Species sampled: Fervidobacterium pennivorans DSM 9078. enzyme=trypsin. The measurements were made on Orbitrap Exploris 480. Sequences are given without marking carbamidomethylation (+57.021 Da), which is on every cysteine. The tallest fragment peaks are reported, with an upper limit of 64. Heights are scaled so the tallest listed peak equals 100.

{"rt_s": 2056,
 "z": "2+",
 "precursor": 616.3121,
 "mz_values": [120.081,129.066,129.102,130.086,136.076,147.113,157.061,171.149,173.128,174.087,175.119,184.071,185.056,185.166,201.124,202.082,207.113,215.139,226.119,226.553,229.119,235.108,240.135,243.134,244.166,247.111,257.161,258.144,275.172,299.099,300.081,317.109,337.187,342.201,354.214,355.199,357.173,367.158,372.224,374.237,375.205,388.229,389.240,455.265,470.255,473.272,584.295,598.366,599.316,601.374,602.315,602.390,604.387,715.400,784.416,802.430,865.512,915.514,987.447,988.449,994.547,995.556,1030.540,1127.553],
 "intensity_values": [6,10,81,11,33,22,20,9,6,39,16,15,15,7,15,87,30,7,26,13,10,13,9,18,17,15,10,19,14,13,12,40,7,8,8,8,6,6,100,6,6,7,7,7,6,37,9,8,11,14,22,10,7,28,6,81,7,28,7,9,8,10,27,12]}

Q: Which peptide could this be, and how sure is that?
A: NSDLSIETPQK (99%)

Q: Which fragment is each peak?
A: y1 147.113 | y2 275.172 | y3 372.224 | y4 473.272 | y5 602.315 | y6 715.400 | y7 802.430 | y8 915.514 | y9 1030.540 | b2 202.082 | b3 317.109 | y1-H2O 129.102 | y1-NH3 130.086 | y2-H2O 257.161 | y2-NH3 258.144 | y3-H2O 354.214 | y3-NH3 355.199 | y4-H2O 455.265 | y7-H2O 784.416 | b2-H2O 184.071 | b2-NH3 185.056 | b3-H2O 299.099 | b3-NH3 300.081 | a2 174.087 | int(LS-CO) 173.128 | int(LS) 201.124 | int(IE-CO) 215.139 | int(PQ) 226.119 | int(DL) 229.119 | int(IE) 243.134

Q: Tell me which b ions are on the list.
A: b2 and b3.

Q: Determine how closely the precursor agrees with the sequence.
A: Calc. m/z 616.3119, error +0.4 ppm.

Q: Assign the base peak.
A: m/z 372.224 = y3; the last 3 residues (PQK), charge 1+.

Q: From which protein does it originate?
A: Rad50/SbcC-type AAA domain-containing protein (Ferpe_1483, H9UDF9), residues 107 to 117.